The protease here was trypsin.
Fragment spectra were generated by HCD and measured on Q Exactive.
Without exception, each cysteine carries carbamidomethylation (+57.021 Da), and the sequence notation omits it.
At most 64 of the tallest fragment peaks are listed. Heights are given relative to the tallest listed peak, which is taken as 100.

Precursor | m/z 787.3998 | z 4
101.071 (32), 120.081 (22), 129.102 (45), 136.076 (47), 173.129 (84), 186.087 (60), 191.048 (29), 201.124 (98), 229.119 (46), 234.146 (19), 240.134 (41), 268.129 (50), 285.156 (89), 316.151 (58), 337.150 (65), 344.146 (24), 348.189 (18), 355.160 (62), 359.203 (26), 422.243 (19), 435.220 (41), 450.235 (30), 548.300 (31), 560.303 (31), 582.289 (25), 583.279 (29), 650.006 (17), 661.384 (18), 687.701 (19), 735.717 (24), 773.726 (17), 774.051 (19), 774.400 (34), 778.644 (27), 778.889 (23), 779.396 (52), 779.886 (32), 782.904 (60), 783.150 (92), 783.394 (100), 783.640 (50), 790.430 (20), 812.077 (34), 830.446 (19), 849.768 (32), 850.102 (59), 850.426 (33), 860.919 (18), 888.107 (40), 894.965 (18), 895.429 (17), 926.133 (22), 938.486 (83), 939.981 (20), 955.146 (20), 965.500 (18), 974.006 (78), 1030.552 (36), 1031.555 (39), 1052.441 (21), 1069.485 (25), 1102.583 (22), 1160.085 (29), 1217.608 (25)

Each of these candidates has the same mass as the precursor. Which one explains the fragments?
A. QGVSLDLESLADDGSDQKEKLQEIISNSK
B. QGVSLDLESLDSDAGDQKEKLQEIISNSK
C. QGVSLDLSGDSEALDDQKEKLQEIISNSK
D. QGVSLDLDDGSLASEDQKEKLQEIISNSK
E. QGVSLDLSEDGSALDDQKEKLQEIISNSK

D, sequence QGVSLDLDDGSLASEDQKEKLQEIISNSK. Series b and y, matched ions: 14 for A, 14 for B, 14 for C, 21 for D and 14 for E.

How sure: 99%
Fragment ions: 234.146 = y2; 348.189 = y3; 435.220 = y4; 548.300 = y5; 661.384 = y6; 790.430 = y7; 1031.555 = y9; 830.446 = y14(2+); 894.965 = y15(2+); 938.486 = y16(2+); 974.006 = y17(2+); 1030.552 = y18(2+); 1102.583 = y20(2+); 1160.085 = y21(2+); 773.726 = y21(3+); 1217.608 = y22(2+); 812.077 = y22(3+); 849.768 = y23(3+); 888.107 = y24(3+); 186.087 = b2; 285.156 = b3; 129.102 = y1-H2O; 965.500 = y17-NH3(2+); 268.129 = b3-NH3; 355.160 = b4-NH3; 582.289 = b6-H2O; 583.279 = b6-NH3; 1069.485 = b11-H2O; 101.071 = a1; 782.904 = prec-H2O(4+); 783.150 = prec-NH3(4+); 173.129 = internal-SL-CO; 201.124 = internal-SL; 229.119 = internal-LD; 316.151 = internal-SLD; 344.146 = internal-DLD; 783.394 = prec-NH3(4+) isotope; 783.640 = prec-NH3(4+) 2nd isotope; 850.102 = y23(3+) isotope